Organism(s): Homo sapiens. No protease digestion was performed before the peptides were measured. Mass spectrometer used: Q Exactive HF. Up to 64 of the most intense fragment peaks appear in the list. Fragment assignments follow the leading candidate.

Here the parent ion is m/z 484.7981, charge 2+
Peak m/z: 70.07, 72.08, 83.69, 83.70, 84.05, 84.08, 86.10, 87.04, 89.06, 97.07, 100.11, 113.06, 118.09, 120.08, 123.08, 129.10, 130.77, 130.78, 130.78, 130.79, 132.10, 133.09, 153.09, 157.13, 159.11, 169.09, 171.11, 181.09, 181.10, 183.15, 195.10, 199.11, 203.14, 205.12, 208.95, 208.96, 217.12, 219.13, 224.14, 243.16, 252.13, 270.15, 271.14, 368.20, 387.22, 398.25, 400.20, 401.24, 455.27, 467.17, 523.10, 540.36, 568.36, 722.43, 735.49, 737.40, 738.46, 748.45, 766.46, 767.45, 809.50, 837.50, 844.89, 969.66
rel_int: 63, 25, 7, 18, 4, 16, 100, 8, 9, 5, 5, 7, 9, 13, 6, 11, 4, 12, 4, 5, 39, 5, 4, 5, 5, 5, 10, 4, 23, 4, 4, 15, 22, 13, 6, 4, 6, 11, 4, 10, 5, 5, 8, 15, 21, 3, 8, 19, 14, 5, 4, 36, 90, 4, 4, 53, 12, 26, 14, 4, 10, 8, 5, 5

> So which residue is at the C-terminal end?
That is leucine or isoleucine (L/I).

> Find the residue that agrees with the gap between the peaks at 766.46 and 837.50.
The observed gap, 71.04, agrees with the residue mass of alanine (A), 71.04.

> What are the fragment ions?
132.10 is y(1) | 203.14 is y(2) | 401.24 is y(4) | 398.25 is b(3) | 455.27 is b(4) | 568.36 is b(5) | 766.46 is b(7) | 837.50 is b(8) | 219.13 is b(4)-H2O 2+ | 748.45 is b(7)-H2O | 540.36 is a(5) | 738.46 is a(7) | 809.50 is a(8) | 171.11 is int LG | 181.10 is int PT-H2O | 199.11 is int PT | 252.13 is int PTA-H2O | 270.15 is int PTA | 70.07 is immonium P | 84.05 is immonium Q-NH3 | 86.10 is immonium L/I

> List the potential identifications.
{"RQLGLPTAL": "99%"}

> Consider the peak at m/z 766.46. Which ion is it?
m/z 766.46 is assigned as b(7), that is, the first 7 residues (RQLGLPT), charge 1+.

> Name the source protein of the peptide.
mRNA turnover protein 4 homolog (MRTO4, Q9UKD2), residues 154 to 162.

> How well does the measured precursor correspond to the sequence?
theoretical_mz=484.7980; error=+0.2 ppm.